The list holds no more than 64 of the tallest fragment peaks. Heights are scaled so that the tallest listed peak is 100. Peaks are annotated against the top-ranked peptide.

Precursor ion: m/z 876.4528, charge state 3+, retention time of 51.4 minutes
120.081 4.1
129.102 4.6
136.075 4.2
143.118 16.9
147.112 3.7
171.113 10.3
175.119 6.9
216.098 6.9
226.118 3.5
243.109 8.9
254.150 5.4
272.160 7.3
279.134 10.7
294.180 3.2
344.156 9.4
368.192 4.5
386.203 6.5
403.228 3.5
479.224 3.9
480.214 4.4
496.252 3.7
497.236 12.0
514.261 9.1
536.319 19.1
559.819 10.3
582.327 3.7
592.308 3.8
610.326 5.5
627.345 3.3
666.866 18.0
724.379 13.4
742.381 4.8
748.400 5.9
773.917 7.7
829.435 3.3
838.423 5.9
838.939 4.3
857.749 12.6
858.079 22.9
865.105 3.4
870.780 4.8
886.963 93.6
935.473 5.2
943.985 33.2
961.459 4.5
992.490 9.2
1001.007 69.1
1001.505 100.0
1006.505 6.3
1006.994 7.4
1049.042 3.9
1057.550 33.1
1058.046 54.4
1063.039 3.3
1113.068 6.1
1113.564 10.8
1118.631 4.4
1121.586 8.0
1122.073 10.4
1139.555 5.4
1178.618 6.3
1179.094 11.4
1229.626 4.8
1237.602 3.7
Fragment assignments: [(175.119, "y1 +R"), (536.319, "y4 +TFI"), (748.400, "y6 +PD"), (1118.631, "y9 +ITR"), (559.819, "y9++"), (666.866, "y11++ +VD"), (724.379, "y12++ +D"), (773.917, "y13++ +V"), (886.963, "y15++ +PE"), (943.985, "y16++ +N"), (1001.007, "y17++ +N"), (1057.550, "y18++ +I"), (1121.586, "y19++ +Q"), (171.113, "b2 +GL"), (272.160, "b3 +T"), (386.203, "b4 +N"), (514.261, "b5 +Q"), (627.345, "b6 +I"), (829.435, "y14-H2O++"), (992.490, "y17-NH3++"), (1049.042, "y18-NH3++"), (1113.068, "y19-NH3++"), (254.150, "b3-H2O"), (368.192, "b4-H2O"), (496.252, "b5-H2O"), (497.236, "b5-NH3"), (610.326, "b6-NH3"), (143.118, "a2"), (870.780, "p-NH3+++"), (216.098, "int TN"), (243.109, "int NQ"), (344.156, "int TNQ"), (120.081, "F immonium"), (1001.505, "y17++ isotope"), (1058.046, "y18++ isotope"), (1113.564, "y19-NH3++ isotope")]
First choice: GLTNQINNPEVDVDITRPDTFIR, confident
Formula: C113H183N33O39
Calculated mass: 2626.3351 Da
Matched intensity: 79%
Backbone bonds with an ion: 14 of 22
Source protein: Glypican-6 (GPC6, Q9Y625)
Residues: 439-461
Precursor neutral mass: 2626.337 Da

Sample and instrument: The biological material was derived from Homo sapiens. Ions fragmented via HCD.